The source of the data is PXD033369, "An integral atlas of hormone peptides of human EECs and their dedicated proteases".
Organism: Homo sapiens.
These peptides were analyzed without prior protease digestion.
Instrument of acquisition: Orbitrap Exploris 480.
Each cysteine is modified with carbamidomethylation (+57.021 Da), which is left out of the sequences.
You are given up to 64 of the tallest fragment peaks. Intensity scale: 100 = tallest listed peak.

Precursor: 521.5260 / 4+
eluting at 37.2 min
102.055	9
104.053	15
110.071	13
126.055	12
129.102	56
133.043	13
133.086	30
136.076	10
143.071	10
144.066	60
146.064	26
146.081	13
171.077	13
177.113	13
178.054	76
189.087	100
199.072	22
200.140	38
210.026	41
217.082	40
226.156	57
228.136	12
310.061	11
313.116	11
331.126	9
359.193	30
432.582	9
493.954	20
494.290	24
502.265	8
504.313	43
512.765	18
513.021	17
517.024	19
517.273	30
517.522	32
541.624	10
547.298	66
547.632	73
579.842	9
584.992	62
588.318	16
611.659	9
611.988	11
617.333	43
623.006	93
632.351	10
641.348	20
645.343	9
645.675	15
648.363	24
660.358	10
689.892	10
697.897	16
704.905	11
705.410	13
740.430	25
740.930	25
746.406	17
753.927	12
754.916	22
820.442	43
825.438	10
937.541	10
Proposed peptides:
1. DTNLCAIHAKRVTIMPKD (prob. 0.90)
Calculated monoisotopic mass: 2082.0714 Da; Share of listed intensity explained: 50%; Observed mass: 2082.075 Da; Order taken from the database: D1-T2, A9-M15, P16-D18
Interpreted peaks:
ion	m/z
a2	189.087
y16³⁺	623.006
y14³⁺ isotope	547.632
y14³⁺	547.298
y15³⁺	584.992
y14²⁺	820.442
b2	217.082
parent-NH3⁴⁺ isotope	517.522
y3	359.193
parent-NH3⁴⁺	517.273
y13²⁺ isotope	740.930
y13²⁺	740.430
y11²⁺	648.363
y13³⁺ isotope	494.290
b2-H2O	199.072
y13³⁺	493.954
parent-H2O⁴⁺	517.024
M immonium	104.053
C(cam) immonium	133.043
y12²⁺ isotope	705.410
H immonium	110.071
b3-H2O	313.116
y12²⁺	704.905
y11³⁺	432.582
b3	331.126
y10²⁺	579.842